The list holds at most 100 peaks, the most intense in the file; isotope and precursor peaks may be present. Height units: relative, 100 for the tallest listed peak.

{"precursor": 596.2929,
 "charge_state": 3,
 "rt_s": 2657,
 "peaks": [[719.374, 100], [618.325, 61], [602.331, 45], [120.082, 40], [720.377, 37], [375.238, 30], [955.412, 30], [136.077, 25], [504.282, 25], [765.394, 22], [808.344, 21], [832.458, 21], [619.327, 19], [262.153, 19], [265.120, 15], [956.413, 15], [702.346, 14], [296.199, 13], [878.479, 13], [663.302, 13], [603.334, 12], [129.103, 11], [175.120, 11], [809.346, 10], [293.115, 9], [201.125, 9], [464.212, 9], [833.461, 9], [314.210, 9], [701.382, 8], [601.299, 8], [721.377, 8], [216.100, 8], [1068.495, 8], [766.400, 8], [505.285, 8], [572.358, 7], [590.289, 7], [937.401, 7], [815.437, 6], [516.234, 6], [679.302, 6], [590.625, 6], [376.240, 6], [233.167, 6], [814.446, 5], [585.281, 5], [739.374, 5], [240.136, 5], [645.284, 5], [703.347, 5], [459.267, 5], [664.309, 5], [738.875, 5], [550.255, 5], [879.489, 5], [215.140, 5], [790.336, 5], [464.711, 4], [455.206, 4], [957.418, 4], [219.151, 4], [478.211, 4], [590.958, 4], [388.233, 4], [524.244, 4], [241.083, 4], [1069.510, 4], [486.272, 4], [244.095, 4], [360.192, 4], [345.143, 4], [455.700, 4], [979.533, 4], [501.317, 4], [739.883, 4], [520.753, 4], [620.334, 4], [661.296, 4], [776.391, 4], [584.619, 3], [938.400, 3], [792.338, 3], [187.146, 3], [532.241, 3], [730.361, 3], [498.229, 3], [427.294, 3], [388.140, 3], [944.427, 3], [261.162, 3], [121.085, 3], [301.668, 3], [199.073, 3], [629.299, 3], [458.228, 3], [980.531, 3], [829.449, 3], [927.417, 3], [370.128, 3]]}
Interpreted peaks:
imm F: 120.082
imm F M+1: 121.085
imm Y: 136.077
y1: 175.120
internal LT-CO: 187.146
internal LS: 201.125
internal LT: 215.140
internal TN: 216.100
internal FL-CO: 233.167
internal NE: 244.095
internal FL: 261.162
y2: 262.153
a2: 265.120
b2: 293.115
internal TNE: 345.143
y6(2+): 360.192
internal EEE-H2O: 370.128
y3: 375.238
y3 M+1: 376.240
internal EEE: 388.140
internal LTNE: 458.228
b7(2+): 478.211
y4-H2O: 486.272
y4: 504.282
y4 M+1: 505.285
internal EKEE: 516.234
b4-H2O: 532.241
b4: 550.255
b9(2+): 585.281
p-H2O(3+): 590.289
p-H2O(3+) M+1: 590.625
p-H2O(3+) M+2: 590.958
y5-NH3: 601.299
y5: 618.325
y5 M+1: 619.327
y5 M+2: 620.334
b5-H2O: 661.296
b5: 679.302
y6-NH3: 702.346
y6-NH3 M+1: 703.347
y6: 719.374
y6 M+1: 720.377
y6 M+2: 721.377
y12-H2O(2+): 738.875
y12-NH3(2+): 739.374
y12-NH3(2+) M+1: 739.883
b6-H2O: 790.336
b6: 808.344
b6 M+1: 809.346
y7-H2O: 814.446
y7-NH3: 815.437
y7: 832.458
y7 M+1: 833.461
a7: 927.417
b7-H2O: 937.401
b7-H2O M+1: 938.400
b7: 955.412
b7 M+1: 956.413
b7 M+2: 957.418
y8: 979.533
y8 M+1: 980.531
b8: 1068.495
Assignment: YEKEEEFLTNELSR, probability 0.99
Chemical formula: C78H119N19O29 | Calculated monoisotopic mass: 1785.8421 Da | Error: +8.3 ppm | Intensity explained: 73% | Backbone bonds with an ion: 11 of 13 | Taxon: Homo sapiens | Stretches of unproven order: Y1-E2, K3-E4

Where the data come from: Species of origin: Homo sapiens. Ion dissociation was performed by HCD.